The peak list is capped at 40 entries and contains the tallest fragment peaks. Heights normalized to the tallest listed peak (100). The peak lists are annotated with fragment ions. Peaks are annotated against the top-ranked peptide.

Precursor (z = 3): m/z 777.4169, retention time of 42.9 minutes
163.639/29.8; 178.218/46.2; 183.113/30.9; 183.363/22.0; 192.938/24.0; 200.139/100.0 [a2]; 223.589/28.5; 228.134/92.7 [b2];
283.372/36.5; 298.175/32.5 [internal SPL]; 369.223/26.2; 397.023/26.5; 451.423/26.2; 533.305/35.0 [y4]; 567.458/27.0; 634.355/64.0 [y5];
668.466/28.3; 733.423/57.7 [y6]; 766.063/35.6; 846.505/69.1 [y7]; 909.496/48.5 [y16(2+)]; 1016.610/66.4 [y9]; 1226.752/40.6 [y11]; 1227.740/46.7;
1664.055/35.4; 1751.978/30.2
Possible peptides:
1) NLGLDNFENSPLGLIVTSK(cam)NK 35%
Precursor neutral mass: 2329.229 Da

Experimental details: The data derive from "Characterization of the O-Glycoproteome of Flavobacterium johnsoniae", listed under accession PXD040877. Source species: Flavobacterium johnsoniae UW101. The sample: strain: UW101; extract: SDS-PAGE gel bands, trypsin digest. Cleaved with trypsin. MS used: Orbitrap Fusion Lumos.